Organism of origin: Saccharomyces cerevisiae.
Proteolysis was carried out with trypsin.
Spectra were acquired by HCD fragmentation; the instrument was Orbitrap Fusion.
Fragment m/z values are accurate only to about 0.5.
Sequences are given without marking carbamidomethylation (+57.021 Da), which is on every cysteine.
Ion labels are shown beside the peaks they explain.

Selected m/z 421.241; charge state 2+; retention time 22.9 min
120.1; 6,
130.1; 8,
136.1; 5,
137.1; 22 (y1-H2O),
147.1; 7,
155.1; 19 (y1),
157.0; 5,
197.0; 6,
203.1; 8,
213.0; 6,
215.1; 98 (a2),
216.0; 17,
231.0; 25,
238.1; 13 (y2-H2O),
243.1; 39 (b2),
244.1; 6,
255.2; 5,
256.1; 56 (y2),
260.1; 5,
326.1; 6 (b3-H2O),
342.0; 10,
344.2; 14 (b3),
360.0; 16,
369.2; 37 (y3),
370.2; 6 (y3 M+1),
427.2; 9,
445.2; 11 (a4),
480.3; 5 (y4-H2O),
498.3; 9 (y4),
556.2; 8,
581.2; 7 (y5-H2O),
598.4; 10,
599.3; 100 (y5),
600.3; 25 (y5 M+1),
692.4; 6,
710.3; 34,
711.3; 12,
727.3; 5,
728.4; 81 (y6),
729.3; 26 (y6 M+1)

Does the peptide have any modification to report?
Yes, list a heavy SILAC label on K7.

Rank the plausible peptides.
IETELTK(+8) (99%)